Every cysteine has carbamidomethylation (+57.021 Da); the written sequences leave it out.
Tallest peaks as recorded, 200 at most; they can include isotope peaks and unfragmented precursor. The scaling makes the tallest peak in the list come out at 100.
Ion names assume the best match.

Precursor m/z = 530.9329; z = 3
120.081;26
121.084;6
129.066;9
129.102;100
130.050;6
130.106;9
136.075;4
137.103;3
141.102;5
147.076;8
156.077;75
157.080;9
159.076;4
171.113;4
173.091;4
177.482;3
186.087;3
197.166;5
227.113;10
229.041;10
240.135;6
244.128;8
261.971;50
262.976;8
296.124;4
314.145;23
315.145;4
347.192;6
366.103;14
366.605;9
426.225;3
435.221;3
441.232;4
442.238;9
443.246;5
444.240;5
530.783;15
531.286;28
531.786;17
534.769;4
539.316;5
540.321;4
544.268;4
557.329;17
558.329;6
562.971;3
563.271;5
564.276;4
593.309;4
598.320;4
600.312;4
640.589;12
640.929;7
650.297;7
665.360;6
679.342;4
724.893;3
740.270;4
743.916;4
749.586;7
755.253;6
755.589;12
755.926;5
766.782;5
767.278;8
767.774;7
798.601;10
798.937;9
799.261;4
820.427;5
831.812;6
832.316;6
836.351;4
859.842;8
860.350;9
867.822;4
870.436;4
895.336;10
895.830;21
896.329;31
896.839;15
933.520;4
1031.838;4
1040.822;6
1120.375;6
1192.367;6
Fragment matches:
557.329  b(5)+
244.128  b(2)+
650.297  y(6)+
558.329  b(5)+ M+1
347.192  y(3)+
130.050  y(1)-H2O+
444.240  b(4)+
563.271  y(5)+
539.316  b(5)-H2O+
836.351  y(8)+
564.276  y(5)+ M+1
540.321  b(5)-H2O+ M+1
Leading candidate: KDLSIPTDASSEKAE, probability 90%
Modified residues: none
Error: -1.0 ppm
Share of listed intensity explained: 9%
From protein: Microtubule-associated protein 2 (MAP2, P11137)
Residues: 1002-1016
Residues the ladder does not order: K1-D2, L3-S4, P6-T7, D8-A9, S11-E12, K13-E15

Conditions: Sample: Homo sapiens. Conditions of this sample: material: frontal cortex; clinical group: Alzheimer's disease. Digestion of the proteins employed Lys-N. Instrument: Orbitrap Eclipse (fragmentation by HCD).